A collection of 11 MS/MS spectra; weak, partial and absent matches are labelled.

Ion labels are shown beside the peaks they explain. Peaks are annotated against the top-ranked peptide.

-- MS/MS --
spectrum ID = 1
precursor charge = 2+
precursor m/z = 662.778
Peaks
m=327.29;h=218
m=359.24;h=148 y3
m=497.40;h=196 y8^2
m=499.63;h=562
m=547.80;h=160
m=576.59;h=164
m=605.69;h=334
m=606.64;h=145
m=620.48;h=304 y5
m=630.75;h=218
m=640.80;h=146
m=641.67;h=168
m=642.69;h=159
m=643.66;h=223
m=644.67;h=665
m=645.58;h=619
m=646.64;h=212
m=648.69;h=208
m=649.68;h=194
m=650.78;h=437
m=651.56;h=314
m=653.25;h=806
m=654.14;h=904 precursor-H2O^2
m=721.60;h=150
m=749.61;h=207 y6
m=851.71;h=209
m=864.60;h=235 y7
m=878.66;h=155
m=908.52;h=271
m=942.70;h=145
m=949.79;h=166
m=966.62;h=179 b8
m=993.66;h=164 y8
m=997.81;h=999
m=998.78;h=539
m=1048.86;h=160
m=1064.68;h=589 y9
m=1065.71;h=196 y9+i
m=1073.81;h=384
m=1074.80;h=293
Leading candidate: MEAEDEFNPSR
P(correct): 99%
Modified residues: none
Molecular formula: C54H81N15O22S
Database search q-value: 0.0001

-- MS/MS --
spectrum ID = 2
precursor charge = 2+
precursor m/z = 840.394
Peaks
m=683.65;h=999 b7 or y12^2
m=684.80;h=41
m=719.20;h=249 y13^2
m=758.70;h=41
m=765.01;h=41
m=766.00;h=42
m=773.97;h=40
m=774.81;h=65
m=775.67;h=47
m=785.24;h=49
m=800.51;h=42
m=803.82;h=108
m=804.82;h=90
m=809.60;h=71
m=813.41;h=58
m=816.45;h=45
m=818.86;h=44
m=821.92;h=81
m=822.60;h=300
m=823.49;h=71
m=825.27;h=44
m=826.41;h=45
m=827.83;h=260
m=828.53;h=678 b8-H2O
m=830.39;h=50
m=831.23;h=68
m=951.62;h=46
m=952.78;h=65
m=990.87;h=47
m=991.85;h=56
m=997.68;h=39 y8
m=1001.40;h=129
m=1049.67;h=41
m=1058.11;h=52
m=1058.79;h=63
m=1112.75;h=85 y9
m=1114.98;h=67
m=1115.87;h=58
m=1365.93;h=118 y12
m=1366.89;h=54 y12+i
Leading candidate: GWAPGVDYSQWTANK
P(correct): 90%
Modified residues: none
Molecular formula: C77H106N20O23
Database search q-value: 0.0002

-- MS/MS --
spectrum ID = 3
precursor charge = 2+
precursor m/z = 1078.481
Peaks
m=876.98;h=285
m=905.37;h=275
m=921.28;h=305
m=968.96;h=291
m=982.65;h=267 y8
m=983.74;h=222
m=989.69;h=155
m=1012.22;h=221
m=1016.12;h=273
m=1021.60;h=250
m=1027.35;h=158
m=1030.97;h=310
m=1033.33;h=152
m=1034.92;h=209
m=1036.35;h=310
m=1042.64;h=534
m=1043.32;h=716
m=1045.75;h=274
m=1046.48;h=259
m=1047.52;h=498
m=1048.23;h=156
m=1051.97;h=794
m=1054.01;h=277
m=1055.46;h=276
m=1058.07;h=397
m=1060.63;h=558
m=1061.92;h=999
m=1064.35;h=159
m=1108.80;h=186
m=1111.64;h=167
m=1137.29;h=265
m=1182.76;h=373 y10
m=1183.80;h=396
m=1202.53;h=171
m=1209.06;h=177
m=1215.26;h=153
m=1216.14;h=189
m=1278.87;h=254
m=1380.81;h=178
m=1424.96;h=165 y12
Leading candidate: YGQGPNDELSLEQNGDYTR
P(correct): 60%

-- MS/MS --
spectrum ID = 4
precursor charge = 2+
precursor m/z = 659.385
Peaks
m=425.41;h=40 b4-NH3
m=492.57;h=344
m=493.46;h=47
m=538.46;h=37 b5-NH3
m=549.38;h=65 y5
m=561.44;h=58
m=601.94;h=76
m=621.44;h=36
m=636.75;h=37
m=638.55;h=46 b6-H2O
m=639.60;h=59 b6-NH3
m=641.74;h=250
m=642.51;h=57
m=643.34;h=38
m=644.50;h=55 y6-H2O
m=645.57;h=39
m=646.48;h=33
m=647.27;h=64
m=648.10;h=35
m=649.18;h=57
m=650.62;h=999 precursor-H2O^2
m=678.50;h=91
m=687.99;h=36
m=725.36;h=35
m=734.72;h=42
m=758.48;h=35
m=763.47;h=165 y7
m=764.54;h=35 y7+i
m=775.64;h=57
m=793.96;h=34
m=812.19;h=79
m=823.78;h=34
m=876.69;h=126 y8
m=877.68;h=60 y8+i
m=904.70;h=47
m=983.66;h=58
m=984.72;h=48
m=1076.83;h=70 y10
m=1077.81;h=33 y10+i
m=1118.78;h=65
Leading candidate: QLTVLTLAETTK
P(correct): 90%
Modified residues: none
Molecular formula: C58H104N14O20
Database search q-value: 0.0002

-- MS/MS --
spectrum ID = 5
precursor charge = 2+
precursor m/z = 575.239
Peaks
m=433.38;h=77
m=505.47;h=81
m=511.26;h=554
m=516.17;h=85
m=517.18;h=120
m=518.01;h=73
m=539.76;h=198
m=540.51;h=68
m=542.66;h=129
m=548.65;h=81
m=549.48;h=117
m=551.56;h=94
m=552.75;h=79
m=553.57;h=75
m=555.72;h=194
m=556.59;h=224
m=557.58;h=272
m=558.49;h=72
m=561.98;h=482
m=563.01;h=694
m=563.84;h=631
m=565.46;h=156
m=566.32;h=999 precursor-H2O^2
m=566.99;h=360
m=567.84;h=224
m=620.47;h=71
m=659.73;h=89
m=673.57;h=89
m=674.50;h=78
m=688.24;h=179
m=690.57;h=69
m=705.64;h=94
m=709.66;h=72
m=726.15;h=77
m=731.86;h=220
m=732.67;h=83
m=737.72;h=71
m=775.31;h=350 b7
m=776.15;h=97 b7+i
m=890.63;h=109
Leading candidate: GDGDDEWLDK
P(correct): 60%

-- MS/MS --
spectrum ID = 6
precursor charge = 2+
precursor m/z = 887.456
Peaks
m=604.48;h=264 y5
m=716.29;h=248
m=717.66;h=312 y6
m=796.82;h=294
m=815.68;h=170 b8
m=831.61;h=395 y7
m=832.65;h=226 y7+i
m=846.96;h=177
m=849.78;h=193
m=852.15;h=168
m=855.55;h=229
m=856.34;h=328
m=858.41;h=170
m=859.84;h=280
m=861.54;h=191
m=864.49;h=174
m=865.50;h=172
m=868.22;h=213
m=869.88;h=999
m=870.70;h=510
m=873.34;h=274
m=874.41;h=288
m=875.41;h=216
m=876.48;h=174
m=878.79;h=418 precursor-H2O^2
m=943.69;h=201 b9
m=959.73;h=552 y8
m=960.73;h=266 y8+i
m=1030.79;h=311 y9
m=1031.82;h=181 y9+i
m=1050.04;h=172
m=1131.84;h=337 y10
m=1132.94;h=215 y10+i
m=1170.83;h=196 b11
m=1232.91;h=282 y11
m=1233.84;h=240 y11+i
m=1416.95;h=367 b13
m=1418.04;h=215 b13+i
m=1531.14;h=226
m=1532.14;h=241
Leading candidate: IGIEETTAQNIM(+15.99)VNPK
P(correct): 99%
Modified residues: oxidation on M12
Molecular formula: C75H128N20O27S
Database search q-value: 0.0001

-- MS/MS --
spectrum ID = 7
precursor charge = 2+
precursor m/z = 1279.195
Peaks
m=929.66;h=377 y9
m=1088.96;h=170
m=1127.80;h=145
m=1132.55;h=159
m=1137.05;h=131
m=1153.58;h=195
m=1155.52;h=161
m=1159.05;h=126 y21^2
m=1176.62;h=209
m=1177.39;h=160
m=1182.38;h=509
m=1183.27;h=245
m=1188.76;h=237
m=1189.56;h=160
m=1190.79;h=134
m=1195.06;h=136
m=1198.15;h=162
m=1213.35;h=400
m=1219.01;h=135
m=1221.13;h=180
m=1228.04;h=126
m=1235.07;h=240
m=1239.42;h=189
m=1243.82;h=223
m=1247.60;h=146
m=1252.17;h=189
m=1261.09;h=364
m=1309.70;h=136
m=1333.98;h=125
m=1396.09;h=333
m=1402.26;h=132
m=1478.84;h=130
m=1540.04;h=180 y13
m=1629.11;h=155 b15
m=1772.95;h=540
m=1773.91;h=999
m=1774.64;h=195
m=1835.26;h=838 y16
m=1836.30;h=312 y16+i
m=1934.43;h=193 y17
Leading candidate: LAGVALVVPVVNYFWPSVSTPEGR
P(correct): 90%
Modified residues: none
Molecular formula: C121H185N29O32
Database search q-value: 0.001

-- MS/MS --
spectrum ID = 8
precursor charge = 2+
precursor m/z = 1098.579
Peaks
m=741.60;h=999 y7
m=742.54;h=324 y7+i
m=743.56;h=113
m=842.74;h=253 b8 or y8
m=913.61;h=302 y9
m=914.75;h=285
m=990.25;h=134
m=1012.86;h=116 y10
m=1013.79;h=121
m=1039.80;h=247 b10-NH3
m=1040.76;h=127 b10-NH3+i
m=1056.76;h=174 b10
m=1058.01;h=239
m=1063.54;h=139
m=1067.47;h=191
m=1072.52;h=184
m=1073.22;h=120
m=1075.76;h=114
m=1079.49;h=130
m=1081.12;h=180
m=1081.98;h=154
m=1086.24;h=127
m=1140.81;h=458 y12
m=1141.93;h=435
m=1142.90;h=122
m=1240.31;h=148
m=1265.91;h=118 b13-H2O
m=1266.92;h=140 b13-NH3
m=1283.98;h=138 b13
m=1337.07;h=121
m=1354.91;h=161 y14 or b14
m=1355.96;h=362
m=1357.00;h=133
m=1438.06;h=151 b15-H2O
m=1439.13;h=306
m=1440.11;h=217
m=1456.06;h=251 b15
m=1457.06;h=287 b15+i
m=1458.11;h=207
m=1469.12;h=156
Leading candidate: SINNSNVITLGAVATPPAEAEK
P(correct): 90%
Modified residues: none
Molecular formula: C94H158N26O34
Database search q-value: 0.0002

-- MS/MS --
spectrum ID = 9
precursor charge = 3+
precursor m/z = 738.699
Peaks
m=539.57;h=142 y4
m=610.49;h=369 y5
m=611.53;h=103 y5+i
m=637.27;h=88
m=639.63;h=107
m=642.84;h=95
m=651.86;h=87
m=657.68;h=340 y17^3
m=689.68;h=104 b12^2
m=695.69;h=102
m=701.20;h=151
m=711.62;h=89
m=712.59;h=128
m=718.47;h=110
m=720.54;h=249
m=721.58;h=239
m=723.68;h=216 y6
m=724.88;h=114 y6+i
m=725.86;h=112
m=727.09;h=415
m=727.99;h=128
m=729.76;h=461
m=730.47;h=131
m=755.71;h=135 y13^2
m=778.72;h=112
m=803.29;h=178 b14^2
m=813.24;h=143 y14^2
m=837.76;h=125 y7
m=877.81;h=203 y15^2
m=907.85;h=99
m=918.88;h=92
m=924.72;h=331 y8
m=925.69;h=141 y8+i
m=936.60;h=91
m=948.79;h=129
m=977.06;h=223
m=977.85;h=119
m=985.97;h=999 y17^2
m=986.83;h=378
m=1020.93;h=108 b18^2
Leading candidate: LMSEEDKEQTVSNIANHIR
P(correct): 99%
Modified residues: none
Molecular formula: C91H152N28O34S
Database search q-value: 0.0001

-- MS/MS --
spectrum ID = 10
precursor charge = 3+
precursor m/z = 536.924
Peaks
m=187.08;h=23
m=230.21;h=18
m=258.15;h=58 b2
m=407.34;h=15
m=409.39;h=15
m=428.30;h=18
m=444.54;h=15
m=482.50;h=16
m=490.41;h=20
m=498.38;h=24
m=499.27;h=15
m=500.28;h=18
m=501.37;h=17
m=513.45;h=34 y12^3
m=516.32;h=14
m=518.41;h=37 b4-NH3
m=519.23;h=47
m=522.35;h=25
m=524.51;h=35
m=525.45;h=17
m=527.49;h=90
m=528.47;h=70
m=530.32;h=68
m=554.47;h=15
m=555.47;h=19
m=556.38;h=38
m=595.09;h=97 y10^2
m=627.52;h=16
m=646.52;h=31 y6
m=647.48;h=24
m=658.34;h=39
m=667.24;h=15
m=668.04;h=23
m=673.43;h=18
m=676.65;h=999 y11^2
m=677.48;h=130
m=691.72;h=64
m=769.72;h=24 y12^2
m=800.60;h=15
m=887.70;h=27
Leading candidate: AWYNQHYGVDLSR
P(correct): 98%
Modified residues: none
Molecular formula: C73H101N21O21
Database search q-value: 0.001
Protein match: 40S ribosomal protein S8 (SELMODRAFT_101634, D8QYB4)

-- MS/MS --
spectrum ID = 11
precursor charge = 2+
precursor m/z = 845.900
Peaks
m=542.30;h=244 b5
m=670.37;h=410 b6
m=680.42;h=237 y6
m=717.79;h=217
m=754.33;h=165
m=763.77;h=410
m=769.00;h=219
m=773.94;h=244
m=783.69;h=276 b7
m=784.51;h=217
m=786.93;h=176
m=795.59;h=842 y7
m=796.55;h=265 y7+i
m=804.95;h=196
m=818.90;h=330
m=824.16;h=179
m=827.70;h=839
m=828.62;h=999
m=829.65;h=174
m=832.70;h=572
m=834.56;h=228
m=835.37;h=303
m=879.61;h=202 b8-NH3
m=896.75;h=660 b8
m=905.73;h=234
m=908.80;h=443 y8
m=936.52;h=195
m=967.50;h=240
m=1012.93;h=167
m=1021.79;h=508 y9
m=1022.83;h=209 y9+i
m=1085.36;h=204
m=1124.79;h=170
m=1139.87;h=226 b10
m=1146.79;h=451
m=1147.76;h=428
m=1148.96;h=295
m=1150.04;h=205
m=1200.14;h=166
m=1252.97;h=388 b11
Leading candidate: NSNPEQLLDQLADSF
P(correct): 99%
Modified residues: none
Molecular formula: C72H111N19O28
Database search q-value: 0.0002
Protein match: GS catalytic domain-containing protein (SELMODRAFT_168945, D8R856)

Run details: The specimen is from Selaginella moellendorffii. Protease used: trypsin. Analysis was carried out on Orbitrap Fusion Lumos. Fragment m/z values are accurate only to about 0.5.